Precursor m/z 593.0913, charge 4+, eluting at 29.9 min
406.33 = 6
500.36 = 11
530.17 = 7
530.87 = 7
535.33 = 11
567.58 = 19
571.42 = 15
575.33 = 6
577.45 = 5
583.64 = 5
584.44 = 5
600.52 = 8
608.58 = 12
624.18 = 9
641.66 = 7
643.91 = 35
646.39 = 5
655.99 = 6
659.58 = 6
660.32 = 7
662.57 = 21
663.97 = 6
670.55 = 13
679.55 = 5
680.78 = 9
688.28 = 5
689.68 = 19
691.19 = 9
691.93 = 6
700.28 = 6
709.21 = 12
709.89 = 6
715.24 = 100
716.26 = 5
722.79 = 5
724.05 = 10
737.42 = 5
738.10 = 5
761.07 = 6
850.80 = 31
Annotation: 715.24 y_20^3+ | 850.80 b_16^2+ | 662.57 b_7-17 or b_19^3+ | 567.58 b_11-18^2+ or b_16^3+ | 689.68 b_13^2+ | 571.42 y_5 | 670.55 y_6 | 500.36 y_4 | 738.10 b_14^2+ | 679.55 b_7
Peptide call: LIGAKPVNDDKILPPQVADLPR
Posterior probability: 90%
PTMs: none
Chemical formula: C107H181N29O31
Calculated mass: 2368.3478 Da
Intensity explained: 50%
Cleavages seen: 7 of 21
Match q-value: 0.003
Observed mass: 2368.336 Da
Stretches of unproven order: G3-V7, N8-L13, P15-Q16, D19-R22

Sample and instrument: The study covers Mesomycoplasma hyopneumoniae J and Mesomycoplasma hyopneumoniae 7448. Protein extracts TCA-acetone precipitated, urea solubilised, reduced, alkylated, trypsin digested, HLB desalted; nanoLC on PepMap C18 with Orbitrap Elite data-dependent top-15 MS/MS, two technical replicates per biological replicate. Sample details: strain: 7448; treatment: control (no stress). Enzymatic digestion was performed using trypsin. Acquired on LTQ Orbitrap Elite with CID. Fragments were measured at unit resolution, so match them within 0.5 m/z.